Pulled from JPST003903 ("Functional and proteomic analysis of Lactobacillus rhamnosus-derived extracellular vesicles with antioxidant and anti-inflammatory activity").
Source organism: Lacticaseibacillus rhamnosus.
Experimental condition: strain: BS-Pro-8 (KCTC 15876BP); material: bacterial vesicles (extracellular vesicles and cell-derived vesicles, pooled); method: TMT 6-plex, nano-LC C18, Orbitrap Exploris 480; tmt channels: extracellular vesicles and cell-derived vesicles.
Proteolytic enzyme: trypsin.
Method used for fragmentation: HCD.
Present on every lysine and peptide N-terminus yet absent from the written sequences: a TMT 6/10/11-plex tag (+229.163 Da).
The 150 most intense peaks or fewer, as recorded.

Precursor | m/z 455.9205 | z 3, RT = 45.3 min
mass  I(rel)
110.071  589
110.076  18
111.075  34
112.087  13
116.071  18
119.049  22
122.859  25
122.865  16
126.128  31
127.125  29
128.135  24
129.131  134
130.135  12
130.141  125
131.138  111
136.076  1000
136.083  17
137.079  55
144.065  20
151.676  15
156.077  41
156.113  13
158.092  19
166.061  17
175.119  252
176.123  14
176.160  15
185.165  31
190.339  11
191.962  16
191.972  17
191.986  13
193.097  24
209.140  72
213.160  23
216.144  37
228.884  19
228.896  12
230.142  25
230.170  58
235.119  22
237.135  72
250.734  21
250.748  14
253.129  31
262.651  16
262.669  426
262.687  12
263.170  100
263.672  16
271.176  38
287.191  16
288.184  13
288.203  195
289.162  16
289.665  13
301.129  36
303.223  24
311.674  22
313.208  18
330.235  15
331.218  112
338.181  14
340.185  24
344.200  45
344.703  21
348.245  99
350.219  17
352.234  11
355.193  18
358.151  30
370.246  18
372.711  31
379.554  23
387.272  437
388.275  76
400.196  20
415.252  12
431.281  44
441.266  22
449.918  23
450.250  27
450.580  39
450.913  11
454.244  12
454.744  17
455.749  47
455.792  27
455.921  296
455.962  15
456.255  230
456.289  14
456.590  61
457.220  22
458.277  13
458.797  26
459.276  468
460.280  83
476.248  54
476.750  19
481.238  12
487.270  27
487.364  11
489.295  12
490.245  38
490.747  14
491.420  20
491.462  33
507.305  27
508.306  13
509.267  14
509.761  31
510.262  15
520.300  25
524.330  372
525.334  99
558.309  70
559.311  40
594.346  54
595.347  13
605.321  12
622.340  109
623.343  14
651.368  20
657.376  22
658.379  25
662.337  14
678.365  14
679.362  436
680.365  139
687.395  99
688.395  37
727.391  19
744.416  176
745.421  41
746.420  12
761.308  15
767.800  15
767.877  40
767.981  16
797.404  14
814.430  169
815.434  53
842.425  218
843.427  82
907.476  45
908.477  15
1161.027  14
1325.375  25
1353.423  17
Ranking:
  TQYGYHVIR, probability 99%
Molecular formula: C60[13C]4H97N16[15N]O16 | Monoisotopic mass: 1364.7404 Da | Share of listed intensity explained: 84% | Cleavages seen: 8 of 8 | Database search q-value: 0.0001 | Measured neutral mass: 1364.740 Da
Fragment ions: 136.08 Imm-Y; 110.07 Imm-H; 459.28 b2; 387.27 y3; 679.36 b4; 262.67 y4++; 524.33 y4; 455.92 precursor+++; 175.12 y1; 456.26 precursor+++ 13C; 842.43 b5; 288.20 y2; 744.42 y6; 814.43 a5; 680.37 b4 13C; 129.13 reporter; 130.14 reporter; 331.22 b1; 131.14 reporter; 622.34 b3; 263.17 y4++ 13C; 687.40 y5; 525.33 y4 13C; 460.28 b2 13C; 843.43 b5 13C; 388.28 y3 13C; 209.14 HV-CO internal; 237.14 HV internal; 456.59 precursor+++ 13C2; 230.17 tag ion; 137.08 Imm-Y 13C; 594.35 a3; 815.43 a5 13C; 907.48 y7; 344.20 y5++; 431.28 a2; 745.42 y6 13C; 450.58 precursor-NH3+++ 13C; 271.18 y2-NH3; 490.25 b6++; 688.40 y5 13C; 301.13 YH internal; 111.08 Imm-H 13C; 372.71 y6++; 126.13 reporter; 185.17 VI-CO internal; 509.76 y8-NH3++; 358.15 GYH internal; 127.13 reporter; 450.25 precursor-NH3+++; 507.31 y4-NH3; 303.22 a1; 128.14 reporter; 213.16 VI internal; 449.92 precursor-H2O+++; 441.27 b2-H2O; 457.22 GYHV internal; 344.70 y5++ 13C; 400.20 YHV internal; 651.37 a4; 727.39 y6-NH3; 158.09 y1-NH3; 370.25 y3-NH3; 350.22 HVI internal; 263.67 y4++ 13C2; 908.48 y7 13C; 510.26 y8-NH3++ 13C; 490.75 b6++ 13C; 662.34 b4-NH3; 176.12 y1 13C; 623.34 b3 13C; 508.31 y4-NH3 13C; 112.09 Imm-R-NH3; 595.35 a3 13C; 454.24 y7++; 481.24 b6-H2O++; 130.14 reporter; 746.42 y6 13C2; 450.91 precursor-NH3+++ 13C2